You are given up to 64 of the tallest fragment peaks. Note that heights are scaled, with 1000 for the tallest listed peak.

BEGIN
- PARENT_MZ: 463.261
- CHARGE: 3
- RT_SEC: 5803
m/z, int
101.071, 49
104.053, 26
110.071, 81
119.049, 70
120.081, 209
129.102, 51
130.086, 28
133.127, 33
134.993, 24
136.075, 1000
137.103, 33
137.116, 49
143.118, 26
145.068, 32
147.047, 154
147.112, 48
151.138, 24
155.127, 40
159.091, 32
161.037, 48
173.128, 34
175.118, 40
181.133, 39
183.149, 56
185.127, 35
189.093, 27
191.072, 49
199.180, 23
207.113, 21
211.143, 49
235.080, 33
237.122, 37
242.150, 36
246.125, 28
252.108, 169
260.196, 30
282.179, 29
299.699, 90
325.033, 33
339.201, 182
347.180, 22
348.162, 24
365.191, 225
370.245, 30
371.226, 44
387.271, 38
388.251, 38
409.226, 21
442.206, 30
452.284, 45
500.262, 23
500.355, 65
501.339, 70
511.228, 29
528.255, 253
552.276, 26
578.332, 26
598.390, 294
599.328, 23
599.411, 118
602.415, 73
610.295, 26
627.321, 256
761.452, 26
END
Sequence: NHLYVYPLQLK - 0.99
Molecular formula: C67H102N16O16
Monoisotopic mass: 1386.7660 Da
Matched intensity: 68%
Source protein: Dedicator of cytokinesis protein 11 (DOCK11, Q5JSL3)
Position in protein: 641-651
Precursor neutral mass: 1386.761 Da
Fragment ions: 101.071 is Q immonium | 110.071 is H immonium | 129.102 is y1-18 | 130.086 is y1-17 | 136.075 is Y immonium | 147.112 is y1 | 183.149 is int. PL-28 | 211.143 is int. PL | 235.080 is b2-17 | 242.150 is int. LQ | 252.108 is b2 | 260.196 is y2 | 299.699 is y5^2 | 339.201 is int. PLQ | 347.180 is b3-18 | 348.162 is b3-17 | 365.191 is b3 | 370.245 is y3-18 | 371.226 is y3-17 | 388.251 is y3 | 452.284 is int. PLQL | 500.262 is a4 | 501.339 is y4 | 511.228 is b4-17 | 528.255 is b4 | 598.390 is y5 | 599.328 is a5 | 610.295 is b5-17 | 627.321 is b5 | 761.452 is y6

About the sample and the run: Origin (species): Homo sapiens. Sample details: material: cultured cells; method: SILAC triplex (light, medium, heavy), Q Exactive HCD DDA; mixed cell types: embryonic stem cells, embryonic stem cell-derived MSC, bone marrow-derived MSC; extract: nuclear protein fraction; fraction: 11. Proteins were cut into peptides with trypsin. Spectra were acquired by HCD fragmentation.